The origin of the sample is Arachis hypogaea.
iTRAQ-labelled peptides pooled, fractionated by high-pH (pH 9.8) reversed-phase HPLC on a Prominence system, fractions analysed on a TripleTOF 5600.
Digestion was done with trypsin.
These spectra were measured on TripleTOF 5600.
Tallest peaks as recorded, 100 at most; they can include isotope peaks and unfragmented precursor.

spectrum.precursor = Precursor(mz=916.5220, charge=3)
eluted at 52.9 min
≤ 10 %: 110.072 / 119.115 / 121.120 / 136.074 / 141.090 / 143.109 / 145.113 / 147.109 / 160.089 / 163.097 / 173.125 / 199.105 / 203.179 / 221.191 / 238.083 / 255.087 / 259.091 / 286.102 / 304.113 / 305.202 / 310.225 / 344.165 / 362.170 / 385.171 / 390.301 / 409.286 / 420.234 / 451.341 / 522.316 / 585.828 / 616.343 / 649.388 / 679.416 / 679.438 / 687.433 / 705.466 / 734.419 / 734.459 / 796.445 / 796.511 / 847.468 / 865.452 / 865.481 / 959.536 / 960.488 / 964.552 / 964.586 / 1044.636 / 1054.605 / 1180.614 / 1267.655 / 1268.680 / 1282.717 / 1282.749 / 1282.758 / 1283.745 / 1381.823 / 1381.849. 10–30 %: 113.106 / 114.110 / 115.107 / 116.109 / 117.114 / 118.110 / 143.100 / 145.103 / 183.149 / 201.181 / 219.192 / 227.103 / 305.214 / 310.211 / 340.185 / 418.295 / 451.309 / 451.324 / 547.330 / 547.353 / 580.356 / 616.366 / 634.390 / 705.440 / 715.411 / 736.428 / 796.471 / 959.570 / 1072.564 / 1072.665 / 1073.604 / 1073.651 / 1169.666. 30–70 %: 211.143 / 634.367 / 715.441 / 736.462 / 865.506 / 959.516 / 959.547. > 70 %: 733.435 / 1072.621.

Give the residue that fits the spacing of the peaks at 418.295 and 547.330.
It works out to 129.035, which fits glutamate (E) (residue mass 129.043).

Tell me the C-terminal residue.
K = lysine.

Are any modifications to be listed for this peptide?
Yes, the peptide carries an iTRAQ 8-plex tag on the N-terminus and an iTRAQ 8-plex tag on K20.

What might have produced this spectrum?
(+304.21)-IESVPELPLVVSDTVEGVEK(+304.21) (confident)

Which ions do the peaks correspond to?
113.106: reporter
114.110: reporter
115.107: reporter
116.109: reporter
117.114: reporter
118.110: reporter
119.115: reporter
121.120: reporter
286.102: internal SDT-H2O
304.113: internal SDT
310.211: internal PLV
340.185: internal PEL
390.301: a1
418.295: b1
451.324: y1
547.330: b2
580.356: y2
616.366: b3-H2O
634.367: b3
649.388: internal PELPLV
679.438: y3
705.440: a4
715.441: b4-H2O
733.435: b4
736.462: y4
847.468: y5-H2O
865.481: y5
959.536: b6
964.552: y6
1054.605: b7-H2O
1072.621: b7
1169.666: b8
1180.614: y8
1267.655: y9
1282.758: b9
1381.823: b10